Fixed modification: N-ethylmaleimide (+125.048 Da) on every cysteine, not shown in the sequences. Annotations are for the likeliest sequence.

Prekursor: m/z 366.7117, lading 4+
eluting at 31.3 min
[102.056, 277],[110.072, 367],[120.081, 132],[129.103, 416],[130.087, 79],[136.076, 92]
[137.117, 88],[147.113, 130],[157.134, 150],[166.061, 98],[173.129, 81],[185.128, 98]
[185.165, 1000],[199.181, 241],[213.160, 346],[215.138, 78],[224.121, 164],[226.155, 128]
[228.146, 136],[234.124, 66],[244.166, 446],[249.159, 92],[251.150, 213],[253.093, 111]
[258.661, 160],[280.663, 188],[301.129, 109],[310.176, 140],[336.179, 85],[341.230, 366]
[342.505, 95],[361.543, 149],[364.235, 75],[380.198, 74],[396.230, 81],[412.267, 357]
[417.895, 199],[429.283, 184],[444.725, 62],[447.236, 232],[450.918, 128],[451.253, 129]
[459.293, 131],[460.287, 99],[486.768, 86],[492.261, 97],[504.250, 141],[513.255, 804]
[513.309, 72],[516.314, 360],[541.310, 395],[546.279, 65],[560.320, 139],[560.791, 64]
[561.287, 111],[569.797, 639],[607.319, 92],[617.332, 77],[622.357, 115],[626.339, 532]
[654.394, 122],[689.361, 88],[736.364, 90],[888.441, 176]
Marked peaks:
y1: 147.11
y2: 244.17
y4: 429.28
y5: 516.31
y5++: 258.66
y8: 888.44
y8++: 444.73
y9++: 513.26
y9+++: 342.51
y10++: 569.80
y10+++: 380.20
y11++: 626.34
y11+++: 417.90
y12+++: 450.92
b2: 213.16
y1-H2O: 129.10
y1-NH3: 130.09
y2-H2O: 226.16
y9-H2O++: 504.25
y10-H2O++: 560.79
y10-NH3++: 561.29
y11-H2O++: 617.33
a2: 185.17
internal-IH: 251.15
internal-HD: 253.09
internal-LIH: 364.24
immonium E: 102.06
immonium H: 110.07
y12+++ iso1: 451.25
Matches:
#1 IVLIHDQESGKPK [near certain, 99%]
Mods: none
Chemical formula: C65H110N18O20
Monoisotopic mass: 1462.8144 Da
Explained intensity: 61%
Backbone bonds with an ion: 9 of 12
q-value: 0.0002
Organism: Drosophila melanogaster
Probable co-eluting peptide: RALAELHYK (3+), giving b2 228.15, y2 310.18, b3 341.23, b4 412.27, y3 447.24, b5 541.31, y4 560.32, b6 654.39, y5 689.36

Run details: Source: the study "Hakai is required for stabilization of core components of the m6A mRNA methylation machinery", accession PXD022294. Sample species: Drosophila melanogaster. Recorded for this sample: strain: S2R+; material: cells; silac mix: Hakai knockdown (heavy) vs lacZ control knockdown (light), forward. The proteins were cleaved with trypsin. Recorded with HCD fragmentation (instrument: Q Exactive Plus).